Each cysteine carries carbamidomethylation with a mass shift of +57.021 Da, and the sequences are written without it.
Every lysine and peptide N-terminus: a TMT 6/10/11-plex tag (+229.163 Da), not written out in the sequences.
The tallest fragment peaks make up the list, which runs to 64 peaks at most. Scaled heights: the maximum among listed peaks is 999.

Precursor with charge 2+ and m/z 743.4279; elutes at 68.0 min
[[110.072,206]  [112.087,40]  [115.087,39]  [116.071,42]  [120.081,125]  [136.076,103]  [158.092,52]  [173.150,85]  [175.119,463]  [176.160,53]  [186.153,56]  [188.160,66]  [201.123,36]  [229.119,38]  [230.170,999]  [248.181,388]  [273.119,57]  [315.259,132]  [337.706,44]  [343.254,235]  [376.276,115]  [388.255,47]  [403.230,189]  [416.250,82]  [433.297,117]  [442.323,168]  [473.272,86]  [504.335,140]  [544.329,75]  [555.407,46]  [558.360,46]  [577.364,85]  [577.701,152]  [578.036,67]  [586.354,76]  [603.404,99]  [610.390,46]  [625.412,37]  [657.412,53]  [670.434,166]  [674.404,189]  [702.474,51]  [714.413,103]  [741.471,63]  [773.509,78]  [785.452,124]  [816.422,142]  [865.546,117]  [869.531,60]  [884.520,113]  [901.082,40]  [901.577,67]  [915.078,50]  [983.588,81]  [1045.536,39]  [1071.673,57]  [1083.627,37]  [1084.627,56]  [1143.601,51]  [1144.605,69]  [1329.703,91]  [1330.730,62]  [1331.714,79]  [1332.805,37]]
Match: LVIDAQVDLDR
Posterior probability: 0.99
Modified residues: only the fixed ones
Calculated mass: 1484.8401 Da
Error: +0.7 ppm
Bond coverage: 8 of 10
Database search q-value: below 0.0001
Order not shown by the fragments: V7-D8, L9-D10
Assigned peaks: 112.087 immonium R-17 | 158.092 y_1-17 | 175.119 y_1 | 230.170 cleaved tag | 273.119 y_2-17 | 315.259 a_1 | 343.254 b_1 | 403.230 y_3 | 442.323 b_2 | 555.407 b_3 | 670.434 b_4 | 741.471 b_5 | 816.422 y_7 | 869.531 b_6 | 1083.627 b_8 | 1143.601 y_10 | 1144.605 y_10 iso1
Further peaks fit a co-eluting peptide: WGLQAVVAGK [z=2] - 376.276 y_1 | 433.297 y_2 | 473.272 b_2 | 504.335 y_3 | 586.354 b_3 | 603.404 y_4 | 702.474 y_5 | 714.413 b_4 | 773.509 y_6 | 785.452 b_5 | 884.520 b_6 | 983.588 b_7 | 1071.673 y_9

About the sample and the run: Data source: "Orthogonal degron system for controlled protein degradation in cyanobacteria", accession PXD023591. Taxonomy: Synechococcus elongatus PCC 7942 = FACHB-805. For digestion, trypsin was used.